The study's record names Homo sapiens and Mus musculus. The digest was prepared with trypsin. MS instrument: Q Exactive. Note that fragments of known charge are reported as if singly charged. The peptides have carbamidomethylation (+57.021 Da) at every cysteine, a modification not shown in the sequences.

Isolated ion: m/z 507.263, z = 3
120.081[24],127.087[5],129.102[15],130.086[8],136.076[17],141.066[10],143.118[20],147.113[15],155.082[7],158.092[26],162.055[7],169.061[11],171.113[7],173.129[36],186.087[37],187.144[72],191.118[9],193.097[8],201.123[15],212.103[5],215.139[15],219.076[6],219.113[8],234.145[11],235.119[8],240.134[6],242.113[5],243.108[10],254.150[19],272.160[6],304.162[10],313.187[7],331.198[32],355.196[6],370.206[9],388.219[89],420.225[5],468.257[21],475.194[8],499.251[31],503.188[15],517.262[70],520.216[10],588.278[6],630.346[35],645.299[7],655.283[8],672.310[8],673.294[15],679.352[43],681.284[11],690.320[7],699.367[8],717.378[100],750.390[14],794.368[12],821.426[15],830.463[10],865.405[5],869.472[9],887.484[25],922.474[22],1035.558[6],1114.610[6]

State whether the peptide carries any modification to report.
The answer is no.

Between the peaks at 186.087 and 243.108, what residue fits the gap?
The step is 57.021; glycine (G) has residue mass 57.021 and matches it.

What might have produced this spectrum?
NAGYGGLGLSIEGPSK
Est. probability: 0.99

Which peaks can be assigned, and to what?
127.087 internal GP-CO | 129.102 y(1)-H2O | 130.086 y(1)-NH3 | 136.076 imm(Y) | 143.118 internal GL-CO | 147.113 y(1) | 155.082 internal GP | 158.092 a(2) | 169.061 b(2)-NH3 | 171.113 internal GL | 173.129 internal LS-CO | 186.087 b(2) | 201.123 internal LS | 234.145 y(2) | 242.113 internal GPS | 243.108 b(3) | 313.187 y(3)-H2O | 331.198 y(3) | 370.206 y(4)-H2O | 388.219 y(4) | 499.251 y(5)-H2O | 503.188 b(6)-NH3 | 517.262 y(5) | 520.216 b(6) | 630.346 y(6) | 672.310 b(8)-H2O | 673.294 b(8)-NH3 | 690.320 b(8) | 699.367 y(7)-H2O | 717.378 y(7) | 830.463 y(8) | 869.472 y(9)-H2O | 887.484 y(9) | 1114.610 y(12)

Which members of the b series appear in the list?
b2, b3, b6 and b8.

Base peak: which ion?
The signal at m/z 717.378 corresponds to y(7), namely the last 7 residues (SIEGPSK), charge 1+.

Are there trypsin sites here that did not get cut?
Missed cleavages: none.

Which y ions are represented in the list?
y1, y2, y3, y4, y5, y6, y7, y8, y9 and y12.